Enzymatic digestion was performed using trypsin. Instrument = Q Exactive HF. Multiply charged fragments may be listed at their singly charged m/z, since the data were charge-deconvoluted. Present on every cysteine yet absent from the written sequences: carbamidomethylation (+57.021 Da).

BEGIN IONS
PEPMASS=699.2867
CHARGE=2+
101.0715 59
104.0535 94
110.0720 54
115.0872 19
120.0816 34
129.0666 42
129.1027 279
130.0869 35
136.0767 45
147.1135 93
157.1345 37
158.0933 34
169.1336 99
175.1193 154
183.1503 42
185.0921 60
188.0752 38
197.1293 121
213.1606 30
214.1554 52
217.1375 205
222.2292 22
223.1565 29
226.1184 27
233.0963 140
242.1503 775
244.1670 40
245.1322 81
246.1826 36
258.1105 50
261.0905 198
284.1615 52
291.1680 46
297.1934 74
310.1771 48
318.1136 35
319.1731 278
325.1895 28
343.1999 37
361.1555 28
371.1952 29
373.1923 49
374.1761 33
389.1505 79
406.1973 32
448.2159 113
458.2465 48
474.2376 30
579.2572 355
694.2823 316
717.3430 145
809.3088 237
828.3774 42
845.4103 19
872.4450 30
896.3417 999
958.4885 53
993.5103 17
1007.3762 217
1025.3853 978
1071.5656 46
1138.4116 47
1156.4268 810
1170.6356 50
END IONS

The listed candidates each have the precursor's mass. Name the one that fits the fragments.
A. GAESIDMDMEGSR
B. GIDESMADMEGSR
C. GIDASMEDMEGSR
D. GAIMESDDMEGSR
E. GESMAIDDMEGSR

D, which is GAIMESDDMEGSR. b and y ions matched: 7 for A, 5 for B, 5 for C, 12 for D and 6 for E.

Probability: 0.99
Annotated peaks: 101.0715 [a2], 104.0535 [imm(M)], 129.0666 [b2], 158.0933 [y1-NH3], 175.1193 [y1], 214.1554 [a3], 217.1375 [int. IM-CO], 233.0963 [int. ME-CO], 242.1503 [b3], 245.1322 [int. IM], 261.0905 [int. ME], 318.1136 [int. MEG], 319.1731 [y3], 373.1923 [b4], 374.1761 [int. IME], 448.2159 [y4], 579.2572 [y5], 694.2823 [y6], 809.3088 [y7], 896.3417 [y8], 1007.3762 [y9-H2O], 1025.3853 [y9], 1138.4116 [y10-H2O], 1156.4268 [y10]